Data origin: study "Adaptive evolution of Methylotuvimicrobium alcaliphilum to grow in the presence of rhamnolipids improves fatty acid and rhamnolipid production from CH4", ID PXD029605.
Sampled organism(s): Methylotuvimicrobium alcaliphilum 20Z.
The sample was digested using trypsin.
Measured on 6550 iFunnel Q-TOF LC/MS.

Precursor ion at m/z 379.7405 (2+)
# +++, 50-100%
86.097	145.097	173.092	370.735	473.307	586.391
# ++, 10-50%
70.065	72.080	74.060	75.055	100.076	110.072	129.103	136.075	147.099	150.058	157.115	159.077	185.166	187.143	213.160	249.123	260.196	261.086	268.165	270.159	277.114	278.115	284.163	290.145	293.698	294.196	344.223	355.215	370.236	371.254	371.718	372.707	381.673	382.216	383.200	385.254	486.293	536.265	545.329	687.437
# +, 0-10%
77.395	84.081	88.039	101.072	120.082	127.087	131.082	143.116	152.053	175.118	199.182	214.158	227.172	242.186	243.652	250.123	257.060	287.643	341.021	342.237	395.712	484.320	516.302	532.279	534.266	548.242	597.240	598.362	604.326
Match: ATVINIK - 0.45 / ATIVNIK - 0.10 / something else - 0.45
The peaks leave doubt about the order of one residue pair.
Explained peaks, assuming the first: {"immonium V": 72.080, "immonium T": 74.060, "immonium K-NH3": 84.081, "immonium L/I": 86.097, "y1-H2O": 129.103, "a2": 145.097, "b2": 173.092, "y2-H2O": 242.186, "y2": 260.196, "y5++": 293.698, "y6++": 344.223, "p-H2O++": 370.735, "y5": 586.391, "y6": 687.437}